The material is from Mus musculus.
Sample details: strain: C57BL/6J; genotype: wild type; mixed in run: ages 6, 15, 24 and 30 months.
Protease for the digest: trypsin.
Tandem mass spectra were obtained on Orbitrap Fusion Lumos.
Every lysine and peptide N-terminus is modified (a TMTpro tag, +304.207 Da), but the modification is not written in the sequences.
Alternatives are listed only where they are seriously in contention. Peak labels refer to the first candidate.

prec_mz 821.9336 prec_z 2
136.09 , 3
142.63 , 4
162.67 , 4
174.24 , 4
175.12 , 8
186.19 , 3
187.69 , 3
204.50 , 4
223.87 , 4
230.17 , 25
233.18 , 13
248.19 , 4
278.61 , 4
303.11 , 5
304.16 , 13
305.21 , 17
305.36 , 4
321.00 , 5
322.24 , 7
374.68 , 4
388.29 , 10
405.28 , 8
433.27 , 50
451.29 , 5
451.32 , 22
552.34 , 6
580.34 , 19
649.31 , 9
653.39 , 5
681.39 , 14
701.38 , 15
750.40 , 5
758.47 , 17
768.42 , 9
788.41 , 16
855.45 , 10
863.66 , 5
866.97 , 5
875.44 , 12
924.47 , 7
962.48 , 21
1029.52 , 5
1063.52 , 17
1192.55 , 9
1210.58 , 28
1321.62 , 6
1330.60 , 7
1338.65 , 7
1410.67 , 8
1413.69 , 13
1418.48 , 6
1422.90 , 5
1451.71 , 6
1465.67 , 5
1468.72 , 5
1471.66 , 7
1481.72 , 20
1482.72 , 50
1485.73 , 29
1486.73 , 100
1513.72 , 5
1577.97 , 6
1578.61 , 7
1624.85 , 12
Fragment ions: y1+ +K = 451.32 | y3+ +SM(diox) = 701.38 | y4+ +S = 788.41 | y5+ +S = 875.44 | y6+ +S = 962.48 | y7+ +T = 1063.52 | y8+ +F = 1210.58 | b1+ +Q = 433.27 | b2+ +F = 580.34 | b3+ +T = 681.39 | b4+ +S = 768.42 | b5+ +S = 855.45 | b7+ +SS = 1029.52 | b8+ +M(diox) = 1192.55 | b4-H2O+ = 750.40 | b6-H2O+ = 924.47 | a1+ = 405.28 | a2+ = 552.34 | a3+ = 653.39 | tag ion = 305.21
Best hit: QFTSSSSM(diox)K - 0.90
Modified residues: dioxidation on M8; Elemental formula: C57[13C]14H117N13[15N]4O24S; Theoretical neutral mass: 1641.8529 Da; Matched intensity: 38%; Bond coverage: 8 of 8; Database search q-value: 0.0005; Measured neutral mass: 1641.853 Da; Order taken from the database: none